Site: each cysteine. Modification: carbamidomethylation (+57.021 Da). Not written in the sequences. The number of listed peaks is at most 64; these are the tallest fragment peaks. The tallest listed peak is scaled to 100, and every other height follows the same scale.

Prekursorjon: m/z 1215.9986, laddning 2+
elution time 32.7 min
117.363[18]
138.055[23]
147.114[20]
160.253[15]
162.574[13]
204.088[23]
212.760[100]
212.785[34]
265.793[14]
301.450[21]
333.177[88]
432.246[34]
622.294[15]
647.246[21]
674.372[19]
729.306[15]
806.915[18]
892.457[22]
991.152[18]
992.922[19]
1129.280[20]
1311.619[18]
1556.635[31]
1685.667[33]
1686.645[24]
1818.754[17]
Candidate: AGQQM(+15.99)DVESCECQM(+15.99)AEIVGEK
ID confidence: fairly high, 90%
Modifications: oxidation on M5 and oxidation on M14 | Monoisotopic mass: 2429.9807 Da | Precursor mass error: +0.8 ppm | Explained intensity: 39% | Bonds covered: 8 of 20 | Measured neutral mass: 2429.983 Da | Order taken from the database: A1-D6, S9-Q13, M14-A15, E16-I17, G19-E20
Ion assignments: y1 = 147.114, y3 = 333.177, y4 = 432.246, y6 = 674.372, y8 = 892.457, y13 = 1556.635, y14 = 1685.667, b6 = 647.246

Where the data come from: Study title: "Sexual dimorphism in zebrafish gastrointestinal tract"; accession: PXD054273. Species: Danio rerio. Sample details: material: gastrointestinal tract. Digestion enzyme: trypsin. Fragmentation by HCD; spectra measured on Q Exactive HF.